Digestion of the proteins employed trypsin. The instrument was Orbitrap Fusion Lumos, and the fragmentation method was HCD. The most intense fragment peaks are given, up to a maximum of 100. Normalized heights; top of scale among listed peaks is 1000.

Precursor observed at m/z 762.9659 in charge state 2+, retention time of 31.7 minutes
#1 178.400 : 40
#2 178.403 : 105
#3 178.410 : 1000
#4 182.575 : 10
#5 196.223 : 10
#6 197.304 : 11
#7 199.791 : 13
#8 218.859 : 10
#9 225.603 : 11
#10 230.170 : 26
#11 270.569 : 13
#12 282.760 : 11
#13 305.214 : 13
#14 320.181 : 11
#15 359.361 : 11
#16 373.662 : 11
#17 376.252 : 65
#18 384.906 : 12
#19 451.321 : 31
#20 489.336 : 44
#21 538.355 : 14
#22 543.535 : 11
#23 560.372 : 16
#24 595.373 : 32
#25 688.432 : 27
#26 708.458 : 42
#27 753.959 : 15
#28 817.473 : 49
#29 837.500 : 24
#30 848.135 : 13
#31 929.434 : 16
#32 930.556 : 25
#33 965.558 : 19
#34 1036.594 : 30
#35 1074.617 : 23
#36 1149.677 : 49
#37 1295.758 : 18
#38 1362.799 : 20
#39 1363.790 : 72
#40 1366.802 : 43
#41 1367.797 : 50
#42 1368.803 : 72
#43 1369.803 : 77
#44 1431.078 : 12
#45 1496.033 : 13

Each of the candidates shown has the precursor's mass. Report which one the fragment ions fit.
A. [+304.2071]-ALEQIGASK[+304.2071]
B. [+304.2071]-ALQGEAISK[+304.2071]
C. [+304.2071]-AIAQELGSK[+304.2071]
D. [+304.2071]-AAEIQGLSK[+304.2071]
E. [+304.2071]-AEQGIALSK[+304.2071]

Option C.

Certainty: 0.99
Labelled peaks: 305.21 [cleaved tag], 376.25 [b(1)], 451.32 [y(1)], 489.34 [b(2)], 538.36 [y(2)], 560.37 [b(3)], 595.37 [y(3)], 688.43 [b(4)], 708.46 [y(4)], 753.96 [precursor-H2O 2+], 817.47 [b(5)], 837.50 [y(5)], 930.56 [b(6)], 965.56 [y(6)], 1036.59 [y(7)], 1074.62 [b(8)], 1149.68 [y(8)]